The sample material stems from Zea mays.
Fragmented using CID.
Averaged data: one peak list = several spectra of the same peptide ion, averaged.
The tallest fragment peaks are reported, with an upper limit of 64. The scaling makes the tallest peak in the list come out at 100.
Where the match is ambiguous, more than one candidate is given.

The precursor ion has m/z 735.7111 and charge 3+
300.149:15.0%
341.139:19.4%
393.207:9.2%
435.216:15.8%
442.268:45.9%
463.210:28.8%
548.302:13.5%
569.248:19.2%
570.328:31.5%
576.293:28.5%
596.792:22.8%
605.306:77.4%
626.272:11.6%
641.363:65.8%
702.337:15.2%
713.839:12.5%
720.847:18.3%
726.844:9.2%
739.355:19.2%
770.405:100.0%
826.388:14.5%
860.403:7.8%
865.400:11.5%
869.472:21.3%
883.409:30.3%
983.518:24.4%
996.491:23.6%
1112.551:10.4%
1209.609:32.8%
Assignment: AIDYLYSGIPENVEAQPVAR, firm, 99%
PTMs: none
Molecular formula: C99H153N25O32
Intensity explained: 89%
Bonds covered: 14 of 19
Residues whose order the peaks leave open: A1-D3, P17-R20
Fragment annotation: [(442.27, "y4"), (570.33, "y5 +Q"), (641.36, "y6 +A"), (770.41, "y7 +E"), (869.47, "y8 +V"), (983.52, "y9 +N"), (1112.55, "y10 +E"), (1209.61, "y11 +P"), (605.31, "y11^2+"), (300.15, "b3 +AID"), (463.21, "b4 +Y"), (576.29, "b5 +L"), (739.36, "b6 +Y"), (826.39, "b7 +S"), (883.41, "b8 +G"), (996.49, "b9 +I"), (596.79, "y11-NH3^2+"), (865.40, "b8-H2O"), (435.22, "a4"), (548.30, "a5"), (341.14, "PEN internal"), (569.25, "PENVE internal")]